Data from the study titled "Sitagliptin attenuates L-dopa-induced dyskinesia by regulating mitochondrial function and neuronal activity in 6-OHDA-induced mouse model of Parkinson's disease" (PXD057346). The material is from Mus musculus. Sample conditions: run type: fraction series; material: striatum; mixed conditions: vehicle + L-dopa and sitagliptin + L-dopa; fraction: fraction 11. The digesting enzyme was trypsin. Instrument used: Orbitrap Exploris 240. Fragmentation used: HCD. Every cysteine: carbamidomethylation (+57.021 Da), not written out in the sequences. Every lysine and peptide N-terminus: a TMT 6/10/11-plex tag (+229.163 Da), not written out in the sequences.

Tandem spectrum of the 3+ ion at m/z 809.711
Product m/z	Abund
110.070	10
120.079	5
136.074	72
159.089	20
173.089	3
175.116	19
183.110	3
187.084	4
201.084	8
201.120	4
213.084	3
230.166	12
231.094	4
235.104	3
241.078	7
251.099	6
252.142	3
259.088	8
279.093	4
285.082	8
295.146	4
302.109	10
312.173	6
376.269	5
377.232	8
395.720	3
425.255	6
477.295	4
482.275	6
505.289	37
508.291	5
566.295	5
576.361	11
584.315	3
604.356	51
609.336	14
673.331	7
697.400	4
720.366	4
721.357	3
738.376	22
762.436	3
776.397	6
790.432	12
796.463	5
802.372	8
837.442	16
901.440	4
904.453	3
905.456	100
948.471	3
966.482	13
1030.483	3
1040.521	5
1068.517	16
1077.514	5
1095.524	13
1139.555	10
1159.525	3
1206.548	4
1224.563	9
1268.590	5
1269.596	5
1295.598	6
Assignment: FQVWDYAEEEVETM(ox)LHR (0.99)
Molecular formula: C106[13C]4H160N25[15N]O34S | Intensity explained: 88% | Backbone bonds with an ion: 15 of 16 | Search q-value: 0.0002 | From protein: 5-hydroxymethyl-dUMP N-hydrolase (Dnph1, Q80VJ3) | Location: 129-145 | Observed mass: 2426.111 Da | Order taken from the database: T13-M14
Fragment annotation:
| m/z | ion |
|---|---|
| 110.07 | imm(H) |
| 120.08 | imm(F) |
| 136.07 | imm(Y) |
| 159.09 | imm(W) |
| 173.09 | int AE-CO |
| 175.12 | y1 |
| 201.08 | int AE |
| 213.08 | int ET-H2O |
| 230.17 | tag ion |
| 231.09 | int ET |
| 235.10 | int YA |
| 241.08 | int EE-H2O |
| 251.10 | int DY-CO |
| 259.09 | int EE |
| 279.09 | int DY |
| 295.15 | y2-NH3 |
| 302.11 | int WD |
| 312.17 | y2 |
| 377.23 | b1 |
| 425.26 | y3 |
| 477.30 | a2 |
| 505.29 | b2 |
| 508.29 | y4-CH4SO |
| 576.36 | a3 |
| 604.36 | b3 |
| 609.34 | y5-CH4SO |
| 673.33 | y5 |
| 738.38 | y6-CH4SO |
| 762.44 | a4 |
| 790.43 | b4 |
| 802.37 | y6 |
| 837.44 | y7-CH4SO |
| 901.44 | y7 |
| 905.46 | b5 |
| 966.48 | y8-CH4SO |
| 1030.48 | y8 |
| 1040.52 | a6 |
| 1068.52 | b6 |
| 1095.52 | y9-CH4SO |
| 1139.56 | b7 |
| 1159.53 | y9 |
| 1224.56 | y10-CH4SO |
| 1268.59 | b8 |
| 1269.60 | b8+i |
| 1295.60 | y11-CH4SO |